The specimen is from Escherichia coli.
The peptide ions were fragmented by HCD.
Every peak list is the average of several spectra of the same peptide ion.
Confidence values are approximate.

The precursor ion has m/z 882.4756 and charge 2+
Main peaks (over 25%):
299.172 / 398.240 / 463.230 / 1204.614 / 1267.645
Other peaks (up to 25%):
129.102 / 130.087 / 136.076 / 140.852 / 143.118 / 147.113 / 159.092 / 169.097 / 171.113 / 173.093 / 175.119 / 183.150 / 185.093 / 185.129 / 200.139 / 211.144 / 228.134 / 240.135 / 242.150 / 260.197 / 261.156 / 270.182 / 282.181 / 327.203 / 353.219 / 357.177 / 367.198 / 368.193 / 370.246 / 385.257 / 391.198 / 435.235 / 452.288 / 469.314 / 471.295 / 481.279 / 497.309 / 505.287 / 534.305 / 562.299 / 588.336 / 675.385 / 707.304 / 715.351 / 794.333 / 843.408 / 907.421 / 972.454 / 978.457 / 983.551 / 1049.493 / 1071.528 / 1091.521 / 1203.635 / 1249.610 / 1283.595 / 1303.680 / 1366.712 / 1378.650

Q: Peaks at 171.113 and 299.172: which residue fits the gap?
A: Peak-to-peak difference 128.059; matches glutamine (Q), residue mass 128.059.

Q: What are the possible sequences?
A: GLQVVPVVEQPEAGWR (prob. 99%)

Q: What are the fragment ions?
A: 143.118 a2, 159.092 imm W, 171.113 b2, 175.119 y1, 200.139 int(QV-28), 228.134 int(QV), 242.150 int(LQ), 299.172 b3, 327.203 int(QVV), 357.177 int(VEQ), 370.246 a4, 398.240 b4, 469.314 a5, 497.309 b5, 715.351 y6, 843.408 y7, 972.454 y8, 1071.528 y9, 1267.645 y11, 1366.712 y12